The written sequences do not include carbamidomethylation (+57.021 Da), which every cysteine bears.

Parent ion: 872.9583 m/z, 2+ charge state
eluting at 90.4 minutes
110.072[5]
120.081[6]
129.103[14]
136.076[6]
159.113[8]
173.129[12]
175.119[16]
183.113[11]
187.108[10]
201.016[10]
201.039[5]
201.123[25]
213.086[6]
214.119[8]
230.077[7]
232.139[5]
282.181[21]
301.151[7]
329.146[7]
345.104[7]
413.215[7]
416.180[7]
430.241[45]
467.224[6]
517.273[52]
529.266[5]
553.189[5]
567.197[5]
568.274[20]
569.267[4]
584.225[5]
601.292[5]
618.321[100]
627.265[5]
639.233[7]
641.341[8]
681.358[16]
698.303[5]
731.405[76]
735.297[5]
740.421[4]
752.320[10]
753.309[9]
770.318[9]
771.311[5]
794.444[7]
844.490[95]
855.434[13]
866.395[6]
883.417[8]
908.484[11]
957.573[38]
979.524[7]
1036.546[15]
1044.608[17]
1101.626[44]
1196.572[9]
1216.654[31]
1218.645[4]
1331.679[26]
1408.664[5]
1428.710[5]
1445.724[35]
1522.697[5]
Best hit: ISVNDDGSILITSPTGR
Probability: 0.99
Elemental formula: C73H125N21O28
Calculated monoisotopic mass: 1743.9003 Da
Share of listed intensity explained: 75%
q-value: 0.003
Termini: one end was not made by the enzyme
Stretches of unproven order: I1-S2, P14-T15
Identified fragments: 159.113 = internal SV-CO, 173.129 = a2, 175.119 = y1, 183.113 = b2-H2O, 187.108 = internal SV, 201.123 = b2, 214.119 = internal VN, 230.077 = internal ND, 232.139 = y2, 282.181 = b3-H2O, 301.151 = internal SVN, 329.146 = internal VND, 345.104 = internal NDD, 413.215 = y4-NH3, 416.180 = internal SVND, 430.241 = y4, 517.273 = y5, 529.266 = b5, 601.292 = y6-NH3, 618.321 = y6, 627.265 = b6-NH3, 731.405 = y7, 771.311 = b8-NH3, 844.490 = y8, 883.417 = b9-H2O, 957.573 = y9, 1044.608 = y10, 1101.626 = y11, 1216.654 = y12, 1331.679 = y13, 1428.710 = y14-NH3, 1445.724 = y14

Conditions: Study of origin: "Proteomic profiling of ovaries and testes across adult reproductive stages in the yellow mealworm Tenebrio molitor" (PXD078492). The material is from Tenebrio molitor. Recorded for this sample: material: ovary; time: 1 days post-eclosion. The proteins were cleaved with trypsin. Recorded with HCD fragmentation (instrument: Q Exactive HF).